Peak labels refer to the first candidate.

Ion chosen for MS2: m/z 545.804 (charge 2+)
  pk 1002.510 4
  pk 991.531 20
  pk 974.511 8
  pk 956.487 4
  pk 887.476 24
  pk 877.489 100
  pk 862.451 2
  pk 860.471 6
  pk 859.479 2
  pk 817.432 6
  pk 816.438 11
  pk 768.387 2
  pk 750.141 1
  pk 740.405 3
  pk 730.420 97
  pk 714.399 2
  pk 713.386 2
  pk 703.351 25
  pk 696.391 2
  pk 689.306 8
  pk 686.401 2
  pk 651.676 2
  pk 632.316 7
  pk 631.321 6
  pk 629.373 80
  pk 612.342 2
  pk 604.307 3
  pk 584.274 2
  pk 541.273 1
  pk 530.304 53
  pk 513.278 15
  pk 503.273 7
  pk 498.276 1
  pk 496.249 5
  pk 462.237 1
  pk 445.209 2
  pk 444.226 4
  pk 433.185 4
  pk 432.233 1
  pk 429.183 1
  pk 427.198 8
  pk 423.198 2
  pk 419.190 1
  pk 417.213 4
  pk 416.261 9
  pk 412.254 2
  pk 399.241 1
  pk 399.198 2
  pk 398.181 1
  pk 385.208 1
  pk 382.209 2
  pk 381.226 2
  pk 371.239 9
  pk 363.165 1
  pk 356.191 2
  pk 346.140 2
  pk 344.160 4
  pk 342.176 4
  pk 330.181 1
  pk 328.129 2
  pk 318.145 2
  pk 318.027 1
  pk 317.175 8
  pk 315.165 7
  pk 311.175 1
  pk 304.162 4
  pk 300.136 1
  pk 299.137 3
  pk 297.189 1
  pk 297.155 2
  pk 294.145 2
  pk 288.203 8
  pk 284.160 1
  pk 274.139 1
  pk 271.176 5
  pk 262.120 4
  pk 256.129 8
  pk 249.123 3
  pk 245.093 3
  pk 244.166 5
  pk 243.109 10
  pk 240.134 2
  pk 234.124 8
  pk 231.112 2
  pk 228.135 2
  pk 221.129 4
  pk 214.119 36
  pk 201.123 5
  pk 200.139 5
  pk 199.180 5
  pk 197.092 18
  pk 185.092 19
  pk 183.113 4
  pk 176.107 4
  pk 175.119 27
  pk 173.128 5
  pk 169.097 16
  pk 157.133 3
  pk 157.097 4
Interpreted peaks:
- internal TV-CO, 173.128
- y1, 175.119
- internal TV-H2O, 183.113
- b2-NH3, 197.092
- internal TV, 201.123
- b2, 214.119
- internal FT-CO, 221.129
- internal FT-H2O, 231.112
- internal NF-CO, 234.124
- internal NQ, 243.109
- internal FT, 249.123
- internal NF, 262.120
- y2-NH3, 271.176
- y2, 288.203
- internal TVN-H2O, 297.155
- internal TVN, 315.165
- internal VNQ, 342.176
- b3-NH3, 344.160
- internal NQI, 356.191
- internal NFT, 363.165
- y3, 416.261
- b4-H2O, 444.226
- b4-NH3, 445.209
- b4, 462.237
- y4-NH3, 513.278
- y4, 530.304
- y5-NH3, 612.342
- y5, 629.373
- y6, 730.420
- y7-H2O, 859.479
- y7, 877.489
- y8-NH3, 974.511
- y8, 991.531
Peptide call: VNFTVNQIR (near certain, 99%)
Chemical formula: C48H79N15O14
Precursor neutral mass: 1089.593 Da

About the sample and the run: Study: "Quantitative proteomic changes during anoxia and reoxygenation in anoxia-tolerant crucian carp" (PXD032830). Sample conditions: organism: Carassius carassius. The sample was digested using trypsin. Instrument of acquisition: Q Exactive.